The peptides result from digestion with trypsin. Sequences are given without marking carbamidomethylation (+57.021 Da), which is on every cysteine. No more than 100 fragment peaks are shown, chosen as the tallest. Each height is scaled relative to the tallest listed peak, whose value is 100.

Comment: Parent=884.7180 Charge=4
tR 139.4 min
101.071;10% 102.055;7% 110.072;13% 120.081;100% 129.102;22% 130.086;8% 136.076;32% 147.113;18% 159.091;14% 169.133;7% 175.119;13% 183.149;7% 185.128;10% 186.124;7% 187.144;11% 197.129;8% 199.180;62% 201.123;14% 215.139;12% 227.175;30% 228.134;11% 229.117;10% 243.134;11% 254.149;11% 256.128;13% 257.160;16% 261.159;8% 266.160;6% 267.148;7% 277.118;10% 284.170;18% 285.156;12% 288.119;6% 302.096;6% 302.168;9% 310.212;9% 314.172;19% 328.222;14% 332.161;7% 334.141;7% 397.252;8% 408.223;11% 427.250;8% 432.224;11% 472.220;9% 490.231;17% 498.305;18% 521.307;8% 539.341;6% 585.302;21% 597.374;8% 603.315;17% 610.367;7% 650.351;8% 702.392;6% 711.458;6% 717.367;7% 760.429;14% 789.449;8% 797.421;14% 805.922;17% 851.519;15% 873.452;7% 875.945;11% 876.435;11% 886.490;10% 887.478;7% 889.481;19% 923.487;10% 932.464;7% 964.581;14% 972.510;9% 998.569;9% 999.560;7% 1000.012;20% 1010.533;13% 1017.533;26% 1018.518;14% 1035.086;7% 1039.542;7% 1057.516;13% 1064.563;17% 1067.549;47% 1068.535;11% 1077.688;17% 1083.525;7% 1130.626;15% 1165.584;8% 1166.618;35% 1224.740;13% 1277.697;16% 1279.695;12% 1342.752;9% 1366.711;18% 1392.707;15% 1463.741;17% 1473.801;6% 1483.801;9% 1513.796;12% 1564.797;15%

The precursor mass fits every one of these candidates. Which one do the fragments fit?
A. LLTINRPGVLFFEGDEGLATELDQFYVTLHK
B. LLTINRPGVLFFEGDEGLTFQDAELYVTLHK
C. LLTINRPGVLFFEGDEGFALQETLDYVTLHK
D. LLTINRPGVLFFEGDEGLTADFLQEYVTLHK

Which one? D, LLTINRPGVLFFEGDEGLTADFLQEYVTLHK. Ion types: b and y; matched: 18 for A, 18 for B, 16 for C and 23 for D.

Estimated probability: 99%
Fragment annotation: 147.11 y1 | 284.17 y2 | 397.25 y3 | 498.31 y4 | 597.37 y5 | 760.43 y6 | 254.15 y6+++ | 889.48 y7 | 1017.53 y8 | 1130.63 y9 | 1277.70 y10 | 1392.71 y11 | 1463.74 y12 | 1564.80 y13 | 932.46 y16++ | 1018.52 y18++ | 227.18 b2 | 328.22 b3 | 711.46 b6 | 964.58 b9 | 1077.69 b10 | 539.34 b10++ | 1224.74 b11 | 129.10 y1-H2O | 130.09 y1-NH3 | 266.16 y2-H2O | 267.15 y2-NH3 | 923.49 y16-H2O++ | 310.21 b3-H2O | 199.18 a2 | 187.14 internal-LT-CO | 197.13 internal-LT-H2O | 201.12 internal-VT | 215.14 internal-LT | 228.13 internal-IN | 261.16 internal-LF | 277.12 internal-FE | 288.12 internal-TAD | 302.10 internal-EGD | 334.14 internal-FEG | 101.07 imm. Q | 102.06 imm. E | 110.07 imm. H | 120.08 imm. F | 136.08 imm. Y